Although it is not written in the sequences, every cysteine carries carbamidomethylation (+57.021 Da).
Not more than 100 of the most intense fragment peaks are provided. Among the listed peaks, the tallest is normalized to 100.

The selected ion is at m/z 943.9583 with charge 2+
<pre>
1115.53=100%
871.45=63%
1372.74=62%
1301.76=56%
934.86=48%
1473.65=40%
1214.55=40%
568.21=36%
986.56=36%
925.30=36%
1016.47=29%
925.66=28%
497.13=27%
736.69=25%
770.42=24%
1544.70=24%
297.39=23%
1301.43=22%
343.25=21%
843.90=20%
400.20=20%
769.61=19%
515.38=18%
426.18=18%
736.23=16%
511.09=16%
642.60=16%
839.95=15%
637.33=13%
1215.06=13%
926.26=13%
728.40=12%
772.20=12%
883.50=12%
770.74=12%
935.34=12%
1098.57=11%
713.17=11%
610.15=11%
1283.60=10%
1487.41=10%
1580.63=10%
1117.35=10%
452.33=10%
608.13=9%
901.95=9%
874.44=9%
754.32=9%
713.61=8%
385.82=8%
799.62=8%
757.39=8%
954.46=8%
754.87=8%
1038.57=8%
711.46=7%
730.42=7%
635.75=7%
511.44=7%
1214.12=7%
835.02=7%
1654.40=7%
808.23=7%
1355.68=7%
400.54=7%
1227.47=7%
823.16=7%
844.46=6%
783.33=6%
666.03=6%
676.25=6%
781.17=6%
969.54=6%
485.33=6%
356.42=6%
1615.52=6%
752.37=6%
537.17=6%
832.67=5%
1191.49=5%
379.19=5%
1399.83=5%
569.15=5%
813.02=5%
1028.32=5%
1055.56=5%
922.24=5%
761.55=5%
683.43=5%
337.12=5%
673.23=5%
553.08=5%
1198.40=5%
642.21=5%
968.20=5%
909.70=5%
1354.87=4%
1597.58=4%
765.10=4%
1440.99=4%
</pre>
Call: AEAAATASVEDTGANGAKPR
How sure: 0.99
Modified residues: none
Theoretical neutral mass: 1885.9130 Da
Intensity explained: 58%
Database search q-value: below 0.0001
From protein: Uncharacterized protein (AB1Y20_018647, A0AB34JS23)
Position in protein: 156-175
Peak annotations: 343.25 -> b_4 | 400.20 -> y_3 | 497.13 -> b_6-18 | 515.38 -> b_6 | 568.21 -> b_7-18 | 569.15 -> b_7-18 M+1 | 608.13 -> y_12(2+) | 642.60 -> y_6 or y_13-18(2+) | 673.23 -> b_8 | 713.17 -> y_7 | 728.40 -> y_15-18(2+) | 752.37 -> y_8-18 | 754.32 -> b_9-18 | 770.42 -> y_8 | 772.20 -> b_9 | 843.90 -> y_18(2+) | 871.45 -> y_9 | 883.50 -> b_10-18 | 934.86 -> precursor-18(2+) | 969.54 -> y_10-17 | 986.56 -> y_10 | 1016.47 -> b_11 | 1098.57 -> y_11-17 | 1115.53 -> y_11 | 1117.35 -> b_12 | 1214.55 -> y_12 | 1227.47 -> b_14-18 | 1283.60 -> y_13-18 | 1301.76 -> y_13 | 1355.68 -> y_14-17 | 1372.74 -> y_14 | 1473.65 -> y_15 | 1487.41 -> b_17 | 1544.70 -> y_16

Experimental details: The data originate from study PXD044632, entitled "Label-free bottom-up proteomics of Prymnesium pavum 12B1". The sample is from Prymnesium parvum. Recorded for this sample: strain: 12B1; material: lyophilized cell pellet; extract: tryptic peptides (urea/SDS lysate). Enzymatic digestion was performed using trypsin. Spectra were acquired by CID fragmentation; the instrument was Orbitrap Fusion. Low-resolution MS/MS; allow 0.5 m/z on fragment masses.